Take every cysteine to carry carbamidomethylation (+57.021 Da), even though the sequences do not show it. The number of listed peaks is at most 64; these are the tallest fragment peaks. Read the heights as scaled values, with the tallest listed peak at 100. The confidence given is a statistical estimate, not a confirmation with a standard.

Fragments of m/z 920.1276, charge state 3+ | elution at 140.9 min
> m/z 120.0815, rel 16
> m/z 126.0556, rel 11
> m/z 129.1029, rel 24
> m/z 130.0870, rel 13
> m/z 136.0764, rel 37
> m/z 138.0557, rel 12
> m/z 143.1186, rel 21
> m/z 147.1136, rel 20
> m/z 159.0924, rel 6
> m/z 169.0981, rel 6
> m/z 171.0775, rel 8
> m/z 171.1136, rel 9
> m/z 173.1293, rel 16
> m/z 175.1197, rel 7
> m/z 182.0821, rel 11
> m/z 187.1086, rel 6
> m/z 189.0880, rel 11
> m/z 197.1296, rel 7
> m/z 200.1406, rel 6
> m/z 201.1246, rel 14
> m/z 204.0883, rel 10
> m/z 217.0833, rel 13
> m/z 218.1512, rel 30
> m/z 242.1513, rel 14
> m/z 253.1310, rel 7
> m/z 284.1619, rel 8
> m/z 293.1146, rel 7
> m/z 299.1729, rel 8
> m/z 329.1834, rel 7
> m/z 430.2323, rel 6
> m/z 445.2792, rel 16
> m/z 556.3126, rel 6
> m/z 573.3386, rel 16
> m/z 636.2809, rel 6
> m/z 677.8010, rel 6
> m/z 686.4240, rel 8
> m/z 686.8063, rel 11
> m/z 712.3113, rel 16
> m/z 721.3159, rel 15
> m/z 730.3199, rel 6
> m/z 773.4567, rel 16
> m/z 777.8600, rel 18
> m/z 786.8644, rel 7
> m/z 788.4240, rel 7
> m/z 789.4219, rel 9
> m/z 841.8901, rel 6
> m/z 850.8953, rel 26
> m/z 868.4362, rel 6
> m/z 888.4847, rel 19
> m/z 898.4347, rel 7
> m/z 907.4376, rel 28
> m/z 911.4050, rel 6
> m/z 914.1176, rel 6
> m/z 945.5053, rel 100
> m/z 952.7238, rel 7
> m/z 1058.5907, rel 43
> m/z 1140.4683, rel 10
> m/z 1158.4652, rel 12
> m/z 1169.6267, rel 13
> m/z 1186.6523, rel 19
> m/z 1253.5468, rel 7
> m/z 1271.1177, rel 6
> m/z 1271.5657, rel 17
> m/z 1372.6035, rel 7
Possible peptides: {"GIQSVEHCCSITSLQLGDSIQNIAK": "99%"}
Molecular formula: C114H192N34O41S2
Calculated monoisotopic mass: 2757.3426 Da
Error: +6.7 ppm
Bond coverage: 17 of 24
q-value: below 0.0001
Precursor neutral mass: 2757.361 Da
Fragment annotation: 147.11 (y1), 218.15 (y2), 445.28 (y4), 573.34 (y5), 686.42 (y6), 773.46 (y7), 888.48 (y8), 945.51 (y9), 1058.59 (y10), 1186.65 (y11), 171.11 (b2), 299.17 (b3), 911.41 (b8), 1158.47 (b10), 1271.57 (b11), 636.28 (b11^2+), 1372.60 (b12), 686.81 (b12^2+), 730.32 (b13^2+), 786.86 (b14^2+), 850.90 (b15^2+), 907.44 (b16^2+), 1271.12 (b23^2+), 129.10 (y1-H2O), 130.09 (y1-NH3), 200.14 (y2-H2O), 201.12 (y2-NH3), 556.31 (y5-NH3), 1169.63 (y11-NH3), 1140.47 (b10-H2O), 1253.55 (b11-H2O), 677.80 (b12-H2O^2+), 721.32 (b13-H2O^2+), 777.86 (b14-H2O^2+), 841.89 (b15-H2O^2+), 898.43 (b16-H2O^2+), 143.12 (a2), 914.12 (precursor-H2O^3+), 169.10 (internal-SV-H2O), 171.08 (internal-TS-H2O), 187.11 (internal-SV), 189.09 (internal-TS), 242.15 (internal-IQ), 329.18 (internal-IQS), 430.23 (internal-TSLQ)

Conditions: The sample comes from Bombyx mori. The protease used was trypsin. Note that the data were acquired on Q Exactive HF with HCD fragmentation.